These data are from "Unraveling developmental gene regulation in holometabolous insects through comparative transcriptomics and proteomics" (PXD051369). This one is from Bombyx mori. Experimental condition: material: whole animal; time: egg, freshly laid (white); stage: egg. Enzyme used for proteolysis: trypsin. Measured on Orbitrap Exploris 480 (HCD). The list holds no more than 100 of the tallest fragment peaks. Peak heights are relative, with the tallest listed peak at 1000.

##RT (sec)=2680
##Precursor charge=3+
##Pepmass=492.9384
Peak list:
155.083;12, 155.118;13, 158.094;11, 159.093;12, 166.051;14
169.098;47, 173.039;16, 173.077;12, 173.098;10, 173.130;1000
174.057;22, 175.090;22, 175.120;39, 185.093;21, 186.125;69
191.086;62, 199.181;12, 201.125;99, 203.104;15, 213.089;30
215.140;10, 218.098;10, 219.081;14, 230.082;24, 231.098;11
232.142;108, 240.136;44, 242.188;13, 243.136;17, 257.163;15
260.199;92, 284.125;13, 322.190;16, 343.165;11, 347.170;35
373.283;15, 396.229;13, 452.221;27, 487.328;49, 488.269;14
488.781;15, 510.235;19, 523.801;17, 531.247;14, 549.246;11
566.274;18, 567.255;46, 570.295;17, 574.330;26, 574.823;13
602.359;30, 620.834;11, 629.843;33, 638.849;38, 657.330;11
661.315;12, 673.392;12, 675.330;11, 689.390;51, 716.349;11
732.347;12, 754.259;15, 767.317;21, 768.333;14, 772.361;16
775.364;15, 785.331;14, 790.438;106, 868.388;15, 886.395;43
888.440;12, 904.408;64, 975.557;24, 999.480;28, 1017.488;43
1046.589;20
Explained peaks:
173.130,a2
201.125,b2
203.104,internal-ET-CO
213.089,internal-ET-H2O
215.140,internal-IE-CO
231.098,internal-ET
242.188,y2-H2O
243.136,internal-IE
260.199,y2
373.283,y3
487.328,y4
523.801,y9 2+
574.330,y10 2+
629.843,y11-H2O 2+
638.849,y11 2+
657.330,b12-NH3 2+
975.557,y8
1046.589,y9
Peptide candidates:
1. SIETAK(cm)TSNNIIK 70%
2. something else 30%
Measured neutral mass: 1475.793 Da